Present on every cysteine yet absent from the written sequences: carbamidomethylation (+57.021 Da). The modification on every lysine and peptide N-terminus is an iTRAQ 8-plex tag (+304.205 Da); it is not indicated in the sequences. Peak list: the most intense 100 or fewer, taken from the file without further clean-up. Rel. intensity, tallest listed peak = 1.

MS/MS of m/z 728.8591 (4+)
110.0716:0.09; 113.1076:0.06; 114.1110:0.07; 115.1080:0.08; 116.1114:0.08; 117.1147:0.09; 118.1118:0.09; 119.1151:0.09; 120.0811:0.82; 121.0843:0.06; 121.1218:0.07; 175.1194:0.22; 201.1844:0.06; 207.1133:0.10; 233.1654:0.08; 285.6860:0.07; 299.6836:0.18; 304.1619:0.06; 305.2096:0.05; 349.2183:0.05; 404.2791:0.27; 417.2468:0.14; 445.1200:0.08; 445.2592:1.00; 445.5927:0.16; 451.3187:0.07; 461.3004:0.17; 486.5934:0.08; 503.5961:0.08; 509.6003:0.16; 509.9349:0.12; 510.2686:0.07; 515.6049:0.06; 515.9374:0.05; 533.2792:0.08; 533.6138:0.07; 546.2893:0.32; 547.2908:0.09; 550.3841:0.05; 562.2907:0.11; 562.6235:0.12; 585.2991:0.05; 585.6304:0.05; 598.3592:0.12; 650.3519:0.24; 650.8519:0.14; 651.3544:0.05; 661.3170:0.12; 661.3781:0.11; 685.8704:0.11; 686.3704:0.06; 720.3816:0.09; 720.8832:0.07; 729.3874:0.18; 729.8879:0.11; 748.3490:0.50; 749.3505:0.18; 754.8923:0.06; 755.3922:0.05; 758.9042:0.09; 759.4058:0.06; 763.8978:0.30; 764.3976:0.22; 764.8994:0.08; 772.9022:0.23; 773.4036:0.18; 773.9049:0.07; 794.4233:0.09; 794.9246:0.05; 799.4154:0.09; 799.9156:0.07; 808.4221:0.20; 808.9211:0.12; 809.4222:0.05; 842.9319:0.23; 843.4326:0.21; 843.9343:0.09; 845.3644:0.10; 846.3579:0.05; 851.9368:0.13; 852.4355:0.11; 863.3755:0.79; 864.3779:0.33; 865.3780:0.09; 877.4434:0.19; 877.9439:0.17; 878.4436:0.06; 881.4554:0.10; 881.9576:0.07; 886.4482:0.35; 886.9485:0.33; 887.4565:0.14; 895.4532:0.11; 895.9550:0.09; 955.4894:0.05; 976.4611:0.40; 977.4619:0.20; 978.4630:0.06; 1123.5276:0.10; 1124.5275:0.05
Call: VGHVTERTDASSASSFLDSDELER
Est. probability: 99%
Molecular formula: C114[13C]7H194N35[15N]O47; Calculated mass: 2911.4102 Da; Precursor mass error: -1.0 ppm; Intensity explained: 66%; Bond coverage: 19 of 23; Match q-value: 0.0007; Neutral mass: 2911.407 Da; Order not shown by the fragments: T5-D9
Explained peaks: y1 (175.1194), y2 (304.1619), y3 (417.2468), y4 (546.2893), y5 (661.3170), y6 (748.3490), y7 (863.3755), y8 (976.4611), y9 (1123.5276), b1 (404.2791), b2 (461.3004), b3 (598.3592), b3^2 (299.6836), b4^2 (349.2183), b9^2 (650.3519), b10^2 (685.8704), b11^3 (486.5934), b12^2 (772.9022), b12^3 (515.6049), b13^2 (808.4221), b14^2 (851.9368), b15^2 (895.4532), y7-18 (845.3644), b11-18^2 (720.3816), b12-18^2 (763.8978), b13-18^2 (799.4154), b14-18^2 (842.9319), b15-18^2 (886.4482), imm H (110.0716), tag ion (305.2096), reporter ion (113.1076), reporter ion (114.1110), reporter ion (115.1080), reporter ion (116.1114), reporter ion (117.1147), reporter ion (118.1118), reporter ion (119.1151), reporter ion (121.1218), b12^3+i (515.9374), y4+i (547.2908), b9^2+i (650.8519), b9^2+2i (651.3544), b10^2+i (686.3704), b11-18^2+i (720.8832), y6+i (749.3505), b12-18^2+i (764.3976), b12-18^2+2i (764.8994), b12^2+i (773.4036), b12^2+2i (773.9049), b13-18^2+i (799.9156), b13^2+i (808.9211), b13^2+2i (809.4222), b14-18^2+i (843.4326), b14-18^2+2i (843.9343), y7-18+i (846.3579), b14^2+i (852.4355), y7+i (864.3779), y7+2i (865.3780), b15-18^2+i (886.9485), b15-18^2+2i (887.4565), b15^2+i (895.9550), y8+i (977.4619), y8+2i (978.4630), y9+i (1124.5275)

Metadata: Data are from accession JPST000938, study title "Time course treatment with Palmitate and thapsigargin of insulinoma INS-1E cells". The specimen is from Rattus rattus. Sample details: material: INS-1E insulinoma cells; strain: INS-1E. For digestion, trypsin was used. Data were collected with HCD fragmentation on LTQ Orbitrap Velos.